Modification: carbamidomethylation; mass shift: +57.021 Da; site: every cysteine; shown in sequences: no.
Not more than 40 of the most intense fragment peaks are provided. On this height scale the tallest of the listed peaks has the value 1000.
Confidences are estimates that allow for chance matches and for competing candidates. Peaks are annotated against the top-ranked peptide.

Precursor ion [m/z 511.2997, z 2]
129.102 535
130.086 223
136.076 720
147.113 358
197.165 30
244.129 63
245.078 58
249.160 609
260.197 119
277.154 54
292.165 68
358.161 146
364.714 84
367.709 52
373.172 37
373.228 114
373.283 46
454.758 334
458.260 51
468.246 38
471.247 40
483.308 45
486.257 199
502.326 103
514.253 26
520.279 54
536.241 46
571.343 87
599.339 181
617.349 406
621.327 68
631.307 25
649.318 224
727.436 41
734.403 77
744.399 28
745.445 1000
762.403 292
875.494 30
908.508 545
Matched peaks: {"y1 +K": 147.113, "y2 +I": 260.197, "y3 +I": 373.283, "y4 +E": 502.326, "y5 +D": 617.349, "y6 +K": 745.445, "y6^2+": 373.228, "y7 +Y": 908.508, "y7^2+": 454.758, "b2 +LY": 277.154, "b4 +KD": 520.279, "b5 +E": 649.318, "b6 +I": 762.403, "b7 +I": 875.494, "y1-H2O": 129.102, "y1-NH3": 130.086, "y5-H2O": 599.339, "y6-H2O": 727.436, "y6-NH3^2+": 364.714, "b5-H2O": 631.307, "b6-H2O": 744.399, "a2": 249.160, "a5": 621.327, "a6": 734.403, "int KD": 244.129, "int DE": 245.078, "int YK": 292.165, "int DEI": 358.161, "int KDE": 373.172, "int DEII": 471.247, "int KDEI": 486.257, "Imm-Y": 136.076}
Sequence: LYKDEIIK [99%]
Modified residues: none; Precursor mass error: -0.7 ppm; Share of listed intensity explained: 95%; Bonds covered: 7 of 7; From protein: Dihydrolipoyllysine-residue succinyltransferase component of 2-oxoglutarate dehydrogenase complex, mitochondrial (KGD2, P19262); Protein positions: 278-285; Taxon: Saccharomyces cerevisiae

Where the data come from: Sample from Saccharomyces cerevisiae. The sample: material: mitochondria. Protein cleavage by trypsin. Data acquired on Orbitrap Exploris 480.